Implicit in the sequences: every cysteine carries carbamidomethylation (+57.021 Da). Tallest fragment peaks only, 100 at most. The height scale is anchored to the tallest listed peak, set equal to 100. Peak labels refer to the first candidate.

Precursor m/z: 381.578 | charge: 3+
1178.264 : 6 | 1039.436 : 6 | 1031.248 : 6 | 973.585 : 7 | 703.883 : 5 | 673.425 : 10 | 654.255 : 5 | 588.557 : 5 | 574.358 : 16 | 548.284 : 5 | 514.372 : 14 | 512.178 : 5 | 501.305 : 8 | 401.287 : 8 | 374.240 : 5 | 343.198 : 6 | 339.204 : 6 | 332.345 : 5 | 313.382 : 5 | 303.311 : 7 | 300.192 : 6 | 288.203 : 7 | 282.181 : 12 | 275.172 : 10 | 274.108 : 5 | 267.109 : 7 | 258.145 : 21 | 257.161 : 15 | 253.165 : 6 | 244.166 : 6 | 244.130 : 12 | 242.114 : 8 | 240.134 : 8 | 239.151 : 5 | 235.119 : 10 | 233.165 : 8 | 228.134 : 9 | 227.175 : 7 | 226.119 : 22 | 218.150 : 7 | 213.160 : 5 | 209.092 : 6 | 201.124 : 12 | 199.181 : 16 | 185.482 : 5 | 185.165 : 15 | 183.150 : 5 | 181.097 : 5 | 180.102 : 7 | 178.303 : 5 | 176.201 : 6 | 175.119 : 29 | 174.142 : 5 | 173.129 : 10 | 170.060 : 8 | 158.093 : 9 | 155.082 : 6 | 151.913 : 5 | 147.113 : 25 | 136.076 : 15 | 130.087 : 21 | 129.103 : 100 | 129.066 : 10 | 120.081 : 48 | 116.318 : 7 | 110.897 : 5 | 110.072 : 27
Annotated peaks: [(147.113, "y1+ +K"), (275.172, "y2+ +Q"), (374.240, "y3+ +V"), (244.166, "y4++ +I"), (574.358, "y5+ +S"), (673.425, "y6+ +V"), (227.175, "b2+ +LL"), (129.103, "y1-H2O+"), (130.087, "y1-NH3+"), (257.161, "y2-H2O+"), (258.145, "y2-NH3+"), (199.181, "a2+")]
Best candidate: LLDKVSIVQK (prob. 99%)
PTMs: none
Explained intensity: 34%
Bond coverage: 7 of 9
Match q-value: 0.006
Protein match: Melanoma inhibitory activity protein 2 (Mia2, Q91ZV0)
Position in protein: 682-691
Species: Mus musculus
Observed mass: 1141.712 Da
Order not fixed by the main ion series: D3-K4

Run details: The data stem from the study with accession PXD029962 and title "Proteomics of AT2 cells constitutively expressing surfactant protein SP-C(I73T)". Sample origin: Mus musculus. Digestion was done with trypsin. MS/MS on Q Exactive HF, fragmentation by HCD.